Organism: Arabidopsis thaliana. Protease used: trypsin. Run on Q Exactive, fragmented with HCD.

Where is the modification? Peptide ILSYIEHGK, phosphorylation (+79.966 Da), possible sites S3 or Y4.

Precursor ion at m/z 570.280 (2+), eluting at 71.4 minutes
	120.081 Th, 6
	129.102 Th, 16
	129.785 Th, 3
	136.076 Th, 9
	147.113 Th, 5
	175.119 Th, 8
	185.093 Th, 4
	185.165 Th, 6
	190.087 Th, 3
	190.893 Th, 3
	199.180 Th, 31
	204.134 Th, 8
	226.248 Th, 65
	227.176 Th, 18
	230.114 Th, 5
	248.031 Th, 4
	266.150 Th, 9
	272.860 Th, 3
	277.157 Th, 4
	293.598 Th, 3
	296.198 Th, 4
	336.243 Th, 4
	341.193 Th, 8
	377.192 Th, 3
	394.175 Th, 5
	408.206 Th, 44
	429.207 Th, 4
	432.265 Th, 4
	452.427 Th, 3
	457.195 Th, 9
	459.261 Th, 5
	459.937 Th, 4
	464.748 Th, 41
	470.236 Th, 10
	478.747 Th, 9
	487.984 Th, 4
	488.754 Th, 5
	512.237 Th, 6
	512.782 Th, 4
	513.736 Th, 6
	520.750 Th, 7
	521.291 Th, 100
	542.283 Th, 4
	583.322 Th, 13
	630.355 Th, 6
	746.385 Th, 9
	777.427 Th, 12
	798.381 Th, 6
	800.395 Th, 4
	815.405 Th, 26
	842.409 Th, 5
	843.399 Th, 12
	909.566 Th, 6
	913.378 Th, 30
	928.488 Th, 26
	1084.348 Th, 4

The observation of b3 at 394.175 and y6 at 746.385 is consistent with S3 and inconsistent with Y4. The modified residue is S3: ILS[+79.9663]YIEHGK.

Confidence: 0.99
Peaks accounted for: precursor-H3PO4 2+ 521.291 | y7-H3PO4 2+ 408.206 | y8-H3PO4 2+ 464.748 | a2 199.180 | y7 913.378 | y8-H3PO4 928.488 | y7-H3PO4 815.405 | b2 227.176 | y1-H2O 129.102 | y5 583.322 | y4 470.236 | y6 746.385 | imm(Y) 136.076 | y7 2+ 457.195 | y3 341.193 | y2 204.134 | y8 2+ 513.736 | b4-H3PO4 459.261 | y1 147.113 | b3 394.175 | b3-H3PO4 296.198 | int. YI 277.157